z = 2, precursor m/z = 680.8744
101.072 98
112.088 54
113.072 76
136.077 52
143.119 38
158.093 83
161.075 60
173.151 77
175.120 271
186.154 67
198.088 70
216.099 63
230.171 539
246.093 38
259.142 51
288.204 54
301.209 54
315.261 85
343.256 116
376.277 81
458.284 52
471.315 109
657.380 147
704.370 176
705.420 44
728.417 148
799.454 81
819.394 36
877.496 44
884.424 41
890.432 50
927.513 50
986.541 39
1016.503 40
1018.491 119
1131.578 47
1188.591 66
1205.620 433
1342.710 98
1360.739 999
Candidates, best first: {"[TMT6plex]-LQADAAQSATR": "99%"}
Mods: a TMT 6/10/11-plex tag on the N-terminus
Elemental formula: C53[13C]4H98N17[15N]O20
Theoretical neutral mass: 1359.7309 Da
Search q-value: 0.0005
Source protein: dITP/XTP pyrophosphatase (rdgB, Q0KD28)
Location: 195-205
Species: Cupriavidus necator
Neutral mass: 1359.734 Da
Interpreted peaks:
101.072 98 Imm-Q
112.088 54 Imm-R-NH3
113.072 76 ?
136.077 52 ?
143.119 38 ?
158.093 83 y(1)-NH3
161.075 60 ?
173.151 77 ?
175.120 271 y(1)
186.154 67 ?
198.088 70 ?
216.099 63 ?
230.171 539 cleaved tag
246.093 38 ?
259.142 51 y(2)-NH3
288.204 54 ?
301.209 54 ?
315.261 85 a(1)
343.256 116 b(1)
376.277 81 ?
458.284 52 ?
471.315 109 b(2)
657.380 147 b(4)
704.370 176 y(7)
705.420 44 ?
728.417 148 b(5)
799.454 81 b(6)
819.394 36 y(8)
877.496 44 ?
884.424 41 ?
890.432 50 y(9)
927.513 50 b(7)
986.541 39 ?
1016.503 40 ?
1018.491 119 y(10)
1131.578 47 ?
1188.591 66 ?
1205.620 433 ?
1342.710 98 ?
1360.739 999 prec

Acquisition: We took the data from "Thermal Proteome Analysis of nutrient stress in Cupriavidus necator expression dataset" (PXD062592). The specimen is from Cupriavidus necator H16. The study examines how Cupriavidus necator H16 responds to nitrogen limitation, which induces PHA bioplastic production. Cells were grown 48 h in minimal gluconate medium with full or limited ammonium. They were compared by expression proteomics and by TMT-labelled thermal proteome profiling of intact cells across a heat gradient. Digestion enzyme: trypsin. Instrument | Q Exactive. Peaks come from MaxQuant's processed lists, in which most multiply charged fragments are given as 1+.